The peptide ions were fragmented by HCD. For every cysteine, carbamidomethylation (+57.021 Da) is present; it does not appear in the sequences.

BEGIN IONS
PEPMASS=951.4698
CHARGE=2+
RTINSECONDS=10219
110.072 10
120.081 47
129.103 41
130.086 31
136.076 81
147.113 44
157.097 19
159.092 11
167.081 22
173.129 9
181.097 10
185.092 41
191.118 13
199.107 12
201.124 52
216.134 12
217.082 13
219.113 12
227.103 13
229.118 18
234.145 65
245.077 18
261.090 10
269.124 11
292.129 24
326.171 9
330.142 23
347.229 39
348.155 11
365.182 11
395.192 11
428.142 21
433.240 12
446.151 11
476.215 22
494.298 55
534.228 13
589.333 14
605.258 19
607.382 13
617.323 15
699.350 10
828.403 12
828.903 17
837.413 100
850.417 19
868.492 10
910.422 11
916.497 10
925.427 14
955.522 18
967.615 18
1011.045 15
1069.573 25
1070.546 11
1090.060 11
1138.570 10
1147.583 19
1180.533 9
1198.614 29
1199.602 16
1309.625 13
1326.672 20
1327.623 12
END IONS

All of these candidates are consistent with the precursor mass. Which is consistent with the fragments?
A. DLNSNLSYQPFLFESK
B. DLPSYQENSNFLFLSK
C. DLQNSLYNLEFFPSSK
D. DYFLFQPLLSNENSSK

Candidate B, DLPSYQENSNFLFLSK. Matched b and y ion counts: 4 for A, 13 for B, 4 for C and 2 for D.

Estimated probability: 0.99
Assigned peaks: F immonium 120.081, y1-H2O 129.103, y1-NH3 130.086, Y immonium 136.076, y1 147.113, internal-PS-CO 157.097, internal-PS-H2O 167.081, internal-PS 185.092, a2 201.124, y2-H2O 216.134, b2 229.118, y2 234.145, internal-YQ 292.129, b3 326.171, y3 347.229, internal-PSY 348.155, b4-H2O 395.192, internal-PSYQ 476.215, y4 494.298, internal-PSYQE 605.258, y5 607.382, y14-H2O 2+ 828.403, y14-NH3 2+ 828.903, y14 2+ 837.413, y7 868.492, y8 955.522, y9 1069.573, y10 1198.614, y11 1326.672